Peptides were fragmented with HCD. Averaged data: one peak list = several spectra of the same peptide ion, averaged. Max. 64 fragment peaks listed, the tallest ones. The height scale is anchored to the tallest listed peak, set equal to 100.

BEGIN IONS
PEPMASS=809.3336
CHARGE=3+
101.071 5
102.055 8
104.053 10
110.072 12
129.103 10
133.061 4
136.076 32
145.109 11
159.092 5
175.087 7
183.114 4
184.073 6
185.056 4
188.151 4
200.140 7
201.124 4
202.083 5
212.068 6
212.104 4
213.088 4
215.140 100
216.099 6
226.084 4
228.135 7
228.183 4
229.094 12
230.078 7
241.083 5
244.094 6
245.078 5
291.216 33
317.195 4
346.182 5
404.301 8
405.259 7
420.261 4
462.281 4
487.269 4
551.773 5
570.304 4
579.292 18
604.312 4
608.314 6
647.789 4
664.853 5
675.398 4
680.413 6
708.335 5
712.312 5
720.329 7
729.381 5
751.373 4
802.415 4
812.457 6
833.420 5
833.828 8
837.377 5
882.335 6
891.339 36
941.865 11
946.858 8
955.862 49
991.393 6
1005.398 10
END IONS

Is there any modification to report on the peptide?
Yes, this peptide carries an iTRAQ 4-plex tag on the N-terminus and phosphorylation on Y12.

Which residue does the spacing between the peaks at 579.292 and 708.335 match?
The residue mass of glutamate (E) is 129.043, which matches the gap of 129.043.

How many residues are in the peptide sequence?
Residues: 19.

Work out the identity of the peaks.
215.140 -> y2 +PV, 346.182 -> y3 +M, 317.195 -> b2 +[iTRAQ4plex]-AT, 579.292 -> b4 +FD, 708.335 -> b5 +E, 837.377 -> b6 +E, 647.789 -> b10^2, 712.312 -> b11^2 +E, 833.828 -> b12^2 +Y[Phospho], 891.339 -> b13^2 +D, 955.862 -> b14^2 +E, 1005.398 -> b15^2 +V, 882.335 -> b13-H2O^2, 946.858 -> b14-H2O^2, 188.151 -> a1, 245.078 -> internal DE, 102.055 -> imm E, 104.053 -> imm M, 136.076 -> imm Y, 145.109 -> cleaved tag

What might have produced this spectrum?
[iTRAQ4plex]-ATFDEEEGRDEY[Phospho]DEVAMPV
ID confidence: very high, 99%

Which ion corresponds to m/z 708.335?
m/z 708.335 represents b5, namely the first 5 residues (ATFDE), charge 1+.

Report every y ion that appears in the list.
y2 and y3.